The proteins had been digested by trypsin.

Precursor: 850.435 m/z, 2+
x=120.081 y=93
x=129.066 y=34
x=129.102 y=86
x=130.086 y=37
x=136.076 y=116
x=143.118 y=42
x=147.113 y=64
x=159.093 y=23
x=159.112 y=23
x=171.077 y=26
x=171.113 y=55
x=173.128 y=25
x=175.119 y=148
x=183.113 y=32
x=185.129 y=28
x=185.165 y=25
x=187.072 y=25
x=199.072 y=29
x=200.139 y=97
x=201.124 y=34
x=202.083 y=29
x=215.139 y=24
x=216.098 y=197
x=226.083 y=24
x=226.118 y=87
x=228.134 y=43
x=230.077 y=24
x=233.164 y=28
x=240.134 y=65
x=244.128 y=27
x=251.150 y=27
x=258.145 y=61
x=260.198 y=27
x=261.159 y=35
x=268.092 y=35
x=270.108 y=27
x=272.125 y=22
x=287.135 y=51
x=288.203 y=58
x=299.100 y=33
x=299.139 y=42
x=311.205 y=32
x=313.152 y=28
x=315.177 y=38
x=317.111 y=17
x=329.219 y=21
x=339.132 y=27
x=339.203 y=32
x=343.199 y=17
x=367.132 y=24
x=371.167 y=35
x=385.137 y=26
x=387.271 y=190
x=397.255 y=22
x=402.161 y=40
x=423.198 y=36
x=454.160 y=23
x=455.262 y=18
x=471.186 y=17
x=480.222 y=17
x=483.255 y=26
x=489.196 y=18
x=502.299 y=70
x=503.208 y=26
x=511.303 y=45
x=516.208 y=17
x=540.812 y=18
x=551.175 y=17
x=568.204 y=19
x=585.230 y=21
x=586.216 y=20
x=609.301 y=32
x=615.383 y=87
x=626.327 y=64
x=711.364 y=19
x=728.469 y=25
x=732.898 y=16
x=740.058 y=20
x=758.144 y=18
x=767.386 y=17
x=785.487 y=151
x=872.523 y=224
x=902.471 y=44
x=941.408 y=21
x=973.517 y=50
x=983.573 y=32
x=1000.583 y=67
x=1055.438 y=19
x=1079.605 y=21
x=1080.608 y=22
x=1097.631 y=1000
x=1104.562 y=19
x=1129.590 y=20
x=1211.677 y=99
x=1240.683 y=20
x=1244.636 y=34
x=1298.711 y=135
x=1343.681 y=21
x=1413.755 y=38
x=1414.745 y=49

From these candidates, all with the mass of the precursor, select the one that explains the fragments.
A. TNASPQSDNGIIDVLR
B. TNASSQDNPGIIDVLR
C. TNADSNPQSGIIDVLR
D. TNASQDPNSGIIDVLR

TNADSNPQSGIIDVLR, option C. Matches among the b and y ions: 10 for A, 10 for B, 16 for C and 11 for D.

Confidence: confident, 99%
Peaks accounted for: 143.118 (int(GI-CO)), 171.113 (int(GI)), 175.119 (y1+), 187.072 (int(AD)), 199.072 (b2-NH3+), 202.083 (int(SN)), 216.098 (b2+), 226.118 (int(PQ)), 240.134 (int(SGI-H2O)), 258.145 (int(SGI)), 270.108 (b3-NH3+), 287.135 (b3+), 288.203 (y2+), 299.100 (int(DSN-H2O)), 313.152 (int(PQS)), 317.111 (int(DSN)), 385.137 (b4-NH3+), 387.271 (y3+), 402.161 (b4+), 471.186 (b5-H2O+), 483.255 (int(PQSGI)), 489.196 (b5+), 502.299 (y4+), 540.812 (y10-NH3++), 585.230 (b6-H2O+), 586.216 (b6-NH3+), 615.383 (y5+), 728.469 (y6+), 785.487 (y7+), 872.523 (y8+), 1000.583 (y9+), 1080.608 (y10-NH3+), 1097.631 (y10+), 1211.677 (y11+), 1298.711 (y12+)